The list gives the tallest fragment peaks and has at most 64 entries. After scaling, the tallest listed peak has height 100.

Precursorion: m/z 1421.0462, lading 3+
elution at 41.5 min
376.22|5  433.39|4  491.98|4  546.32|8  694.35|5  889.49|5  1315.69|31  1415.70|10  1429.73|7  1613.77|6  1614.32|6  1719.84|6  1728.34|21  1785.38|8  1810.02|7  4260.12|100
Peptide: VGIFNYITQFVNIHQEEEDENALKNPLSETLEGLTQK
Chance of being right: 60%
Close rivals: nothing close
Peak labels: 1315.69 y12 | 1728.34 b30-H2O++ | 546.32 y5 | 1429.73 y13 | 1613.77 b28-NH3++ | 889.49 y8 | 376.22 y3 | 694.35 b6

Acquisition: Conditions of this sample: organism: Helicobacter pylori. Protein cleavage by trypsin.